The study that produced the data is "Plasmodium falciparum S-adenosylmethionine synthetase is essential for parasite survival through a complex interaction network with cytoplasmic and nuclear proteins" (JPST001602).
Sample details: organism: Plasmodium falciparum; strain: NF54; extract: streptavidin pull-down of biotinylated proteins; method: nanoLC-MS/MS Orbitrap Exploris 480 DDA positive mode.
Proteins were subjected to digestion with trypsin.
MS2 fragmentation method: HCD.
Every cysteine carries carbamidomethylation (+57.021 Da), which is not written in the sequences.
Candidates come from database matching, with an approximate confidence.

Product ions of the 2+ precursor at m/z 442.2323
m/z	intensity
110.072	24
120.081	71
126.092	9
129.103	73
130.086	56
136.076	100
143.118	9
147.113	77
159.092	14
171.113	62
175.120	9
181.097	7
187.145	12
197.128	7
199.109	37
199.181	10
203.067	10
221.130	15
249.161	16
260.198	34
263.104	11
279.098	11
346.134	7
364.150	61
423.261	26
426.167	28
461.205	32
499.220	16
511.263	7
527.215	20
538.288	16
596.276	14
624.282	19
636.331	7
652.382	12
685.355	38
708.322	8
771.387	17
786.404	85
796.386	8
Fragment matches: 147.113 = y1 +K, 260.198 = y2 +I, 423.261 = y3 +Y, 538.288 = y4 +D, 685.355 = y5 +F, 786.404 = y6 +T, 199.109 = b2 +PT, 461.205 = b4 +FD, 129.103 = y1-H2O, 130.086 = y1-NH3, 181.097 = b2-H2O, 171.113 = a2, 263.104 = internal FD, 279.098 = internal DY, 364.150 = internal TFD, 426.167 = internal FDY, 527.215 = internal TFDY, 120.081 = immonium F, 136.076 = immonium Y
Best match: PTFDYIK
Reliability: firm, 99%
Modifications: none; Molecular formula: C43H62N8O12; Calculated mass: 882.4487 Da; Precursor mass error: +1.5 ppm; Share of listed intensity explained: 77%; Cleavages seen: 6 of 6; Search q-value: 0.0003; Measured neutral mass: 882.450 Da; Order not shown by the fragments: none